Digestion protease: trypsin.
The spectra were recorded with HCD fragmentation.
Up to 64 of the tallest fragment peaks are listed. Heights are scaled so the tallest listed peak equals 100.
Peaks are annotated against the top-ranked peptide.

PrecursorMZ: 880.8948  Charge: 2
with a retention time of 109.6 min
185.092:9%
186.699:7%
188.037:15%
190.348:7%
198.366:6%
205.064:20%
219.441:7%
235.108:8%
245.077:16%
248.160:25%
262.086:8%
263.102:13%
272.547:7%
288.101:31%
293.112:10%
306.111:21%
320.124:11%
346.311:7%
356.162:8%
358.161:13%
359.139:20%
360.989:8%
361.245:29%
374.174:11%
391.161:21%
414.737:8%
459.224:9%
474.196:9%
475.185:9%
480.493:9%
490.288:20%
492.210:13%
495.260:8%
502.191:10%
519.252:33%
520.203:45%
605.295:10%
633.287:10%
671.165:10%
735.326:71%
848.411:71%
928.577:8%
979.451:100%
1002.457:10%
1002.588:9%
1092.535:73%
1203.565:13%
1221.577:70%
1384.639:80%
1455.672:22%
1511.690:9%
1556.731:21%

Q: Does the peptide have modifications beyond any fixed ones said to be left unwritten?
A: Yes, it has oxidation on M2.

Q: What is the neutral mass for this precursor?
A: Mass (neutral) 1759.775 Da, computed as (m/z − 1.00728) × 2.

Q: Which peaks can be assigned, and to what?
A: 519.252 -> y4, 735.326 -> y6, 848.411 -> y7, 979.451 -> y8, 1092.535 -> y9, 1221.577 -> y10, 1384.639 -> y11, 1455.672 -> y12, 1556.731 -> y13, 205.064 -> b2, 306.111 -> b3, 1203.565 -> y10-H2O, 288.101 -> b3-H2O, 359.139 -> b4-H2O, 235.108 -> int(AY), 293.112 -> int(YE), 356.162 -> int(ELM-H2O), 374.174 -> int(ELM)

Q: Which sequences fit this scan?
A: GM(+15.99)TAYELMLSESQER 99%